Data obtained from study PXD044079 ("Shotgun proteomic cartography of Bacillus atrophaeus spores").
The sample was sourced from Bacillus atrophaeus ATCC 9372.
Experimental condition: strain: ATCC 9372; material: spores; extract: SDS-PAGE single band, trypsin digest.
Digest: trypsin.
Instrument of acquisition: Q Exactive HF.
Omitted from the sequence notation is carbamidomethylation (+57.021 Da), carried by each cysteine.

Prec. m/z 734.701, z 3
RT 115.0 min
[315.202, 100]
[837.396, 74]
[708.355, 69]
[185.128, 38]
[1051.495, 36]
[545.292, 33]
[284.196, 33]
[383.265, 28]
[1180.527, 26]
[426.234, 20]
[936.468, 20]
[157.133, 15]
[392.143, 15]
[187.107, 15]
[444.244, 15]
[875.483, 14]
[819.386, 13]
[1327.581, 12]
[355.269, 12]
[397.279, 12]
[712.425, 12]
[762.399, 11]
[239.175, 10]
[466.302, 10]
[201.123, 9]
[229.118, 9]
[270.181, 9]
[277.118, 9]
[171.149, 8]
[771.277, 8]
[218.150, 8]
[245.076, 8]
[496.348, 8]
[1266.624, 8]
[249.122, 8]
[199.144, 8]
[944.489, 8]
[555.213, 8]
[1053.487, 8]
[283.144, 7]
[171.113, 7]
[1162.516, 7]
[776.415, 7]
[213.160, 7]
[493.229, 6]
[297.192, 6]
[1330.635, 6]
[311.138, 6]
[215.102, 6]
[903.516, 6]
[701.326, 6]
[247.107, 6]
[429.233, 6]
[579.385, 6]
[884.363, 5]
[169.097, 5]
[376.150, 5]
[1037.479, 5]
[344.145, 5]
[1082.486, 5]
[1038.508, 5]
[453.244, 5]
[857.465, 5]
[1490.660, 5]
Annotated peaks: y2+ = 218.150, y3+ = 315.202, y4+ = 444.244, y5+ = 545.292, y6+ = 708.355, y7+ = 837.396, y8+ = 936.468, y9+ = 1051.495, y10+ = 1180.527, y12+ = 1490.660, b2+ = 185.128, b3+ = 284.196, b4+ = 383.265, b5+ = 496.348, b7+ = 712.425, b8+ = 875.483, b11+ = 1266.624, y2-NH3+ = 201.123, y3-H2O+ = 297.192, y4-H2O+ = 426.234, y7-H2O+ = 819.386, y10-H2O+ = 1162.516, b6-H2O+ = 579.385, a2+ = 157.133, a4+ = 355.269, int. PA = 169.097, int. AV = 171.113, int. VV-CO = 171.149, int. DV-CO = 187.107, int. VV = 199.144, int. VL = 213.160, int. DV = 215.102, int. VE = 229.118, int. ED = 245.076, int. FE-CO = 249.122, int. AVV = 270.181, int. FE = 277.118, int. YF-CO = 283.144, int. YF = 311.138, int. EDV = 344.145, int. FED = 392.143, int. VLTD = 429.233, int. LTDY = 493.229
Shortlist:
1. IAVVLTDYFEDVEYTEPAK 99%
Modified residues: none
Monoisotopic mass: 2201.0780 Da
Intensity explained: 83%
Cleavages seen: 15 of 18
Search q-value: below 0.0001
Protein: YfkM (BATR1942_01500, A0ABM5LTU7)
Residues: 5-23
Species: Bacillus atrophaeus
Residues the ladder does not order: I1-A2, T6-D7, A18-K19